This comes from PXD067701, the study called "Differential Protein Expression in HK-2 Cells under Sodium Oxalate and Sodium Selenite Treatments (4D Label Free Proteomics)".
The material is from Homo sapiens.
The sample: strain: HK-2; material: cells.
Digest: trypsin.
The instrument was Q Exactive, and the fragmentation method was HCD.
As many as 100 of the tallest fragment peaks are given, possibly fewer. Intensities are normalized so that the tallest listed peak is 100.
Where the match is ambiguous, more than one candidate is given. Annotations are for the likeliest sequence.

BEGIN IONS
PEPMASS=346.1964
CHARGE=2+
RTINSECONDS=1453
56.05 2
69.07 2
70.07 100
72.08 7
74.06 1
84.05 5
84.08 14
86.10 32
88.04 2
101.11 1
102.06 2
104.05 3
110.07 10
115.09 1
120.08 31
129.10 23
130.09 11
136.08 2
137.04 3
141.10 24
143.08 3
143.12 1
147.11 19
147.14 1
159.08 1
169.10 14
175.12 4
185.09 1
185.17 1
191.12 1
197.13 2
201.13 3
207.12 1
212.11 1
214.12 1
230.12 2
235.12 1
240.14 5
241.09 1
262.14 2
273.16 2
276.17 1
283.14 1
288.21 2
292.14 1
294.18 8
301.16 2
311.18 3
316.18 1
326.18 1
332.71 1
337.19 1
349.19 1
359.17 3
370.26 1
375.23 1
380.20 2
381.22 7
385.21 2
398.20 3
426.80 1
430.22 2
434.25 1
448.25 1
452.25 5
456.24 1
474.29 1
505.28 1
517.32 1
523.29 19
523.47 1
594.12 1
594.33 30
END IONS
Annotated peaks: {"147.11": "y1", "294.18": "y2", "381.22": "y3", "452.25": "y4", "523.29": "y5", "594.33": "y6", "169.10": "b2", "240.14": "b3", "311.18": "b4", "398.20": "b5", "129.10": "y1-H2O", "130.09": "y1-NH3", "276.17": "y2-H2O", "434.25": "y4-H2O", "505.28": "y5-H2O", "380.20": "b5-H2O", "141.10": "a2", "337.19": "p-H2O²⁺", "115.09": "int. AA-CO", "143.08": "int. AA", "159.08": "int. AS", "212.11": "int. AAS-H2O", "214.12": "int. AAA", "230.12": "int. AAS", "70.07": "P immonium", "84.08": "K-NH3 immonium", "101.11": "K immonium", "120.08": "F immonium"}
Peptide: PAAASFK
Estimated confidence: near certain
Competing matches: nothing close
Modified residues: none | Formula: C32H50N8O9 | Calculated monoisotopic mass: 690.3701 Da | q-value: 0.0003 | Precursor neutral mass: 690.378 Da | Specificity: one end was not made by the enzyme | Stretches of unproven order: none